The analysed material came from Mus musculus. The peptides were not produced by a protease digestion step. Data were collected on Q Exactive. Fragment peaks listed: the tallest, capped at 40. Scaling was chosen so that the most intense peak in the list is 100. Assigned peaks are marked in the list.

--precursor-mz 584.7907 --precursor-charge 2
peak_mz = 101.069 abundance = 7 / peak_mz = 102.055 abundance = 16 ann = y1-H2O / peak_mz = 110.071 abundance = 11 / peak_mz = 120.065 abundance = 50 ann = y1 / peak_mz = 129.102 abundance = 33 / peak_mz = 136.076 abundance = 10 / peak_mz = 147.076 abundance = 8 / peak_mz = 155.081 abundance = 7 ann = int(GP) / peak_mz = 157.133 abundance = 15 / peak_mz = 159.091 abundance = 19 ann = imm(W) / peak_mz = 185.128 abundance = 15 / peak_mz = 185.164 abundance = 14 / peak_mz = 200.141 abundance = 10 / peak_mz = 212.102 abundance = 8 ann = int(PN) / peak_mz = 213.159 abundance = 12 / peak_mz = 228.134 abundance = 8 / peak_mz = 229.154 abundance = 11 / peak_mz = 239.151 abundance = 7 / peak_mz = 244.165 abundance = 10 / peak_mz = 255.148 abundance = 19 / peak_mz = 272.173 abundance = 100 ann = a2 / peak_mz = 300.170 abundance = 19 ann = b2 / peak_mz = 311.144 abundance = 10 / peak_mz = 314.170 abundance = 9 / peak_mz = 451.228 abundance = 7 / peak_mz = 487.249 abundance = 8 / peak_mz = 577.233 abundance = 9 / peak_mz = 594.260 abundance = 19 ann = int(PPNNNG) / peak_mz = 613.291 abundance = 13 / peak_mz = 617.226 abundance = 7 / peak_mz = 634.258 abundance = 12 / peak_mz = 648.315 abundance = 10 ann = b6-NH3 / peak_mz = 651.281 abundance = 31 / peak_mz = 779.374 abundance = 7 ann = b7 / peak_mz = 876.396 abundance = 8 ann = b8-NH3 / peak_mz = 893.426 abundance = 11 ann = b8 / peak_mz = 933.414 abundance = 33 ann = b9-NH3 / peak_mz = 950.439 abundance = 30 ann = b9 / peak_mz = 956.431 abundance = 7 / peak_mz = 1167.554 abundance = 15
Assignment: WIGPPNNNGVT (99%)
Modifications: none | Elemental formula: C52H77N15O16 | Calculated monoisotopic mass: 1167.5673 Da | Precursor error: -0.4 ppm | Intensity explained: 52% | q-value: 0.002 | Precursor neutral mass: 1167.567 Da | Stretches of unproven order: W1-I2, G3-N7